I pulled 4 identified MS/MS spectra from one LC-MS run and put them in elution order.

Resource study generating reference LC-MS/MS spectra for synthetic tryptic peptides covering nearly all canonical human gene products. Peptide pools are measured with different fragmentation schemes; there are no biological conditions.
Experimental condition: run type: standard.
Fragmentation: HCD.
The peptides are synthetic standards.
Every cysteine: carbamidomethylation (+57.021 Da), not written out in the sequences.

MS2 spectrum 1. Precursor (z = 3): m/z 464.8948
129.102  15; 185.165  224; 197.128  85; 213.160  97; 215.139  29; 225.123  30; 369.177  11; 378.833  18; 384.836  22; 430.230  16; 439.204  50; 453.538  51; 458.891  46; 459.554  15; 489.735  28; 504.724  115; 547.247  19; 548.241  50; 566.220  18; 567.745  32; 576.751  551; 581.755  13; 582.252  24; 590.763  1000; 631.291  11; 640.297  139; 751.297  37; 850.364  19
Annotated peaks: a(2) (185.165) | b(2) (213.160) | int. VSDK (430.230) | prec-H2O^3+ (458.891) | y(8)^2+ (489.735) | y(9)^2+ (547.247) | y(4) (566.220) | y(10)-H2O^2+ (581.755) | y(10)-NH3^2+ (582.252) | y(10)^2+ (590.763) | y(11)-H2O^2+ (631.291) | y(11)^2+ (640.297) | y(6) (751.297) | y(7) (850.364)
Top hit: LVSDKVGQACCR, probability 0.99
Theoretical neutral mass: 1391.6650 Da
Error: -1.7 ppm
Explained intensity: 61%
Bond coverage: 7 of 11
Order taken from the database: G7-Q8, A9-R12

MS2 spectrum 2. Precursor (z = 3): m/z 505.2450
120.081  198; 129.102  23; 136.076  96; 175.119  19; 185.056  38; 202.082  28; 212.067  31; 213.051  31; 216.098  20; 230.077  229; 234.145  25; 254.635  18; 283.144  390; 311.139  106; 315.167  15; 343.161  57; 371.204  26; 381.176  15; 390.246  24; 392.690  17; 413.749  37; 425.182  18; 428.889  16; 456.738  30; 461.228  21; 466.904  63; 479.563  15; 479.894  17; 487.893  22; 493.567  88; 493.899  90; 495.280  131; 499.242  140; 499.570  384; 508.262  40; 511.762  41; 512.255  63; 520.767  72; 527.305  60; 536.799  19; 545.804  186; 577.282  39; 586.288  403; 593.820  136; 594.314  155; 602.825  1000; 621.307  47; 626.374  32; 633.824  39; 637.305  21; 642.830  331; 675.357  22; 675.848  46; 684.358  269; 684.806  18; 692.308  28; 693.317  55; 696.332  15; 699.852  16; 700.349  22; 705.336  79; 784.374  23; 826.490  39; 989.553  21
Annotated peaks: imm(F) (120.081) | y(1)-H2O (129.102) | a(2) (202.082) | b(2)-H2O (212.067) | b(2)-NH3 (213.051) | b(2) (230.077) | y(2) (234.145) | y(4)^2+ (254.635) | a(3) (315.167) | b(3) (343.161) | y(3) (371.204) | y(6)^2+ (392.690) | y(10)^3+ (428.889) | y(7)^2+ (456.738) | y(11)^3+ (466.904) | prec-H2O^3+ (499.242) | prec-NH3^3+ (499.570) | y(4) (508.262) | y(8)-H2O^2+ (511.762) | y(8)-NH3^2+ (512.255) | y(8)^2+ (520.767) | y(9)-H2O^2+ (577.282) | y(9)^2+ (586.288) | y(10)-H2O^2+ (633.824) | y(5) (637.305) | y(10)^2+ (642.830) | y(11)^2+ (699.852) | y(11)^2+ M+1 (700.349) | y(6) (784.374)
Top hit: DNLMQKFEHHSK, probability 0.99
Theoretical neutral mass: 1512.7143 Da
Error: -0.8 ppm
Explained intensity: 42%
Bond coverage: 10 of 11
Order taken from the database: S11-K12
Probable co-eluting peptide: FYNTYSLVHSKR/3 at m/z 505.60, with y(1) (175.119) | b(2) (311.139) | y(3) (390.246) | b(3) (425.182) | y(4) (527.305) | y(5) (626.374) | y(7) (826.490) | y(8) (989.553)

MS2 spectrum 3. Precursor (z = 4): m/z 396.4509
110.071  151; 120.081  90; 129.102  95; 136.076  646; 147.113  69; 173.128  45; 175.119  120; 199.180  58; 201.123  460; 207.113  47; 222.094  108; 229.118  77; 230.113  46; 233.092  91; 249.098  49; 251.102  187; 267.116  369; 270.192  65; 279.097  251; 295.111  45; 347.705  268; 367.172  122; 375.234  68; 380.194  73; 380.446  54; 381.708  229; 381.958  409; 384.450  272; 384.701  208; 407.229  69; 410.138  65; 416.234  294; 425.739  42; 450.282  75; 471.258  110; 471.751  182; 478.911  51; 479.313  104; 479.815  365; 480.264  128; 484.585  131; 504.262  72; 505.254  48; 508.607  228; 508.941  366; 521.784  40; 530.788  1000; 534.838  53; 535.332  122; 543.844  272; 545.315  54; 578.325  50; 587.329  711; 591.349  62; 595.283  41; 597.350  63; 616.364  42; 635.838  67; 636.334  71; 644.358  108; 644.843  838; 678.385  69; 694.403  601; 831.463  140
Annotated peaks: imm(H) (110.071) | imm(F) (120.081) | imm(Y) (136.076) | y(1) (175.119) | int. DI-CO (201.123) | int. DI (229.118) | int. TQ (230.113) | int. YD-CO (251.102) | a(2) (267.116) | int. YD (279.097) | b(2) (295.111) | y(5)^2+ (347.705) | int. TQH (367.172) | b(3) (410.138) | y(6)^2+ (416.234) | y(3) (450.282) | y(7)-NH3^2+ (471.751) | y(7)^2+ (480.264) | y(11)^3+ (484.585) | y(8)-H2O^2+ (521.784) | y(8)^2+ (530.788) | y(9)-H2O^2+ (578.325) | y(9)^2+ (587.329) | y(4) (597.350) | y(10)-H2O^2+ (635.838) | y(10)-NH3^2+ (636.334) | y(10)^2+ (644.843) | y(5) (694.403) | y(6) (831.463)
Top hit: MYDITQHPFFKR, probability 0.99
Theoretical neutral mass: 1581.7762 Da
Error: -1.1 ppm
Explained intensity: 63%
Bond coverage: 10 of 11
Order taken from the database: F10-K11

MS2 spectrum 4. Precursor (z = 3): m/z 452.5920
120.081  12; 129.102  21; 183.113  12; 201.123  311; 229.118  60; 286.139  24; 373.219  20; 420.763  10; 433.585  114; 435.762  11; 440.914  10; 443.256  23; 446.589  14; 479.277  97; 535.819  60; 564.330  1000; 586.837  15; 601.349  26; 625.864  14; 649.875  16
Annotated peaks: a(2) (201.123) | b(2) (229.118) | b(3) (286.139) | y(3) (373.219) | y(7)^2+ (435.762) | prec-H2O^3+ (446.589) | y(8)^2+ (479.277) | y(9)^2+ (535.819) | y(10)^2+ (564.330)
Top hit: DLGLSVRELPTR, probability 0.90
Theoretical neutral mass: 1354.7569 Da
Error: -2.0 ppm
Explained intensity: 85%
Bond coverage: 5 of 11
Order taken from the database: D1-L2, V6-L9, P10-R12